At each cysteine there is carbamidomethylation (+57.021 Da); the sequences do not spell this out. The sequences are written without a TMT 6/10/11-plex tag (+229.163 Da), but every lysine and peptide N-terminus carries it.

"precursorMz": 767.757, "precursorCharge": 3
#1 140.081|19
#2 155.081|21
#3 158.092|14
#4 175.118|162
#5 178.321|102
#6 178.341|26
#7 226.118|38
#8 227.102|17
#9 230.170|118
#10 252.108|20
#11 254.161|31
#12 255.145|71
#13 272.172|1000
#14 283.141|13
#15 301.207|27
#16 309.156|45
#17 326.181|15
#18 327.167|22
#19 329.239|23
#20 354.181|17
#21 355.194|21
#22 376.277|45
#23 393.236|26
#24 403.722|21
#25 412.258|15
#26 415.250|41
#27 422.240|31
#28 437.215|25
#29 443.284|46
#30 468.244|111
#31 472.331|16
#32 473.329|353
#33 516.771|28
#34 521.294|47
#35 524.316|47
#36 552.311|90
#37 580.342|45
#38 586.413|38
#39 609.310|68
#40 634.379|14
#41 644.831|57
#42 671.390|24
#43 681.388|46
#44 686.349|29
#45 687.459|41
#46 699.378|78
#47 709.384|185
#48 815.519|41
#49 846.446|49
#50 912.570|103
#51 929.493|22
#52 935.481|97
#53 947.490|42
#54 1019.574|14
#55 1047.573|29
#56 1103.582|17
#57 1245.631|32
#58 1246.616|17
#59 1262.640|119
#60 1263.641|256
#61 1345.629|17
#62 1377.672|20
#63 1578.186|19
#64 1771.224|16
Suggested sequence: VNHEPEPAGGATPGATLPK
Probability correct: 0.99
Lower-ranked matches: none
Mods: only the fixed ones | Calculated monoisotopic mass: 2300.2530 Da | Intensity explained: 37% | Backbone bonds with an ion: 15 of 18 | Organism: Homo sapiens | Precursor neutral mass: 2300.249 Da
Explained peaks: 376.277 y1, 473.329 y2, 586.413 y3, 687.459 y4, 815.519 y6, 912.570 y7, 329.239 b1, 443.284 b2, 580.342 b3, 709.384 b4, 355.194 b4(2+), 403.722 b5(2+), 935.481 b6, 468.244 b6(2+), 516.771 b7(2+), 609.310 b10(2+), 644.831 b11(2+), 686.349 b12-H2O(2+), 681.388 a4, 226.118 internal PAG, 283.141 internal PAGG, 327.167 internal GATP, 230.170 intact tag
Looks chimeric with: ANHFFTVTDPR (2+), giving 175.118 y1, 272.172 y2, 415.250 b2, 552.311 b3, 699.378 b4, 846.446 b5, 947.490 b6, 1262.640 b9

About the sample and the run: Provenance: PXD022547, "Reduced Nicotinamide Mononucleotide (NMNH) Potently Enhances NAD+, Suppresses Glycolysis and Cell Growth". Source organism: Homo sapiens. Sample details: material: cultured cells. The digestion used trypsin. Setup: Orbitrap Fusion Lumos, HCD.